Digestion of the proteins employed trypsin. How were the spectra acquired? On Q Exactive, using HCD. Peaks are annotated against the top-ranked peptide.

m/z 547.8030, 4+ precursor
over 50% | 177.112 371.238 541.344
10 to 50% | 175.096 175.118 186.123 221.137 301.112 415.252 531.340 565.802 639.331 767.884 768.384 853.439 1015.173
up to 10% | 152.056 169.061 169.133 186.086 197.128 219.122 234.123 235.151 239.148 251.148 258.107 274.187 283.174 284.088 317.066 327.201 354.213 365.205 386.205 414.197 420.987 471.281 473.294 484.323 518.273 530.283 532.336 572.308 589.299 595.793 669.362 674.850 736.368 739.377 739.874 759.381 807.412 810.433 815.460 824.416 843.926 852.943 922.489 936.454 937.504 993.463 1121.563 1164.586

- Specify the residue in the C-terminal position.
  Residue: arginine (R).

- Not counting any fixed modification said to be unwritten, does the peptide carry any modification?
  Modifications to report: none.

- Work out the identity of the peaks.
    175.118 y1 +R
  274.187 y2 +V
  371.238 y3 +P
  186.123 y3^2
  484.323 y4 +L
  541.344 y5 +G
  186.086 b2 +GQ
  301.112 b3 +D
  414.197 b4 +L
  922.489 b9
  530.283 b10^2 +H
  565.802 b11^2 +A
  639.331 b12^2 +F
  674.850 b13^2 +A
  739.377 b14^2 +E
  767.884 b15^2 +G
  824.416 b16^2 +L
  852.943 b17^2 +G
  354.213 y3-NH3
  169.061 b2-NH3
  284.088 b3-NH3
  759.381 b15-NH3^2
  843.926 b17-H2O^2
  386.205 a4
  169.133 int. PV-CO
  197.128 int. PV
  258.107 int. AEG
  518.273 int. PSPVH
  739.874 b14^2 13C
  768.384 b15^2 13C
  853.439 b17^2 13C

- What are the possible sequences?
  GQDLKPSPVHAFAEGLGLPVR 0.99

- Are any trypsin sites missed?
  Missed cleavages: none.

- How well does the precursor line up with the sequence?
  Error in ppm: +1.3 (calculated m/z 547.8023).

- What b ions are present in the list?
  b2, b3, b4, b9, b10, b11, b12, b13, b14, b15, b16 and b17.

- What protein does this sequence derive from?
  Methionyl-tRNA formyltransferase (fmt, B8GYF1), residues 40 to 60.